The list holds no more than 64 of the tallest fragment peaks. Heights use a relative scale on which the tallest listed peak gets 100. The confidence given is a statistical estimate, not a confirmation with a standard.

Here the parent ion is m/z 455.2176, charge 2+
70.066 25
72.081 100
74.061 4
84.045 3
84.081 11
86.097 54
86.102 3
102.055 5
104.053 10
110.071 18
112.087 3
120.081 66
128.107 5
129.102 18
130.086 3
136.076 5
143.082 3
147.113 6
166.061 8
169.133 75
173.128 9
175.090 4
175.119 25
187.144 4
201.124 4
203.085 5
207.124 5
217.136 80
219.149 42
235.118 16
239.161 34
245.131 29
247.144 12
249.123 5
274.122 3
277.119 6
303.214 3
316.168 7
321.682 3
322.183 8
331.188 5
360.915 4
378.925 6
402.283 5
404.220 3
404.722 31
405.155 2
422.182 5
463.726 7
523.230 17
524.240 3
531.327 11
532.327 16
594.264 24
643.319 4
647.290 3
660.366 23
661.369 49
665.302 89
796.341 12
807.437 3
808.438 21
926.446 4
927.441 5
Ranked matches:
#1 LMAATSC(cam)R [99%]
Mods: carbamidomethylation on C7
Chemical formula: C35H64N12O12S2
Monoisotopic mass: 908.4208 Da
From protein: RAB6A-GEF complex partner protein 2 (RGP1, Q92546)
Protein positions: 202-209
Order not shown by the fragments: S6-C7
Matched peaks:
y1: 175.119
y3: 422.182
y4: 523.230
y5: 594.264
y6: 665.302
y7: 796.341
b2: 245.131
b3: 316.168
y3-NH3: 405.155
y6-H2O: 647.290
a2: 217.136
int(MAA): 274.122
Imm-T: 74.061
Imm-L/I: 86.097
Imm-M: 104.053
Imm-R-NH3: 112.087
y4 13C: 524.240

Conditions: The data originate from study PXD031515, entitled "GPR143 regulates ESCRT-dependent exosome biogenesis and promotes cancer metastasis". Organism of origin: Homo sapiens. Instrument of acquisition: Q Exactive.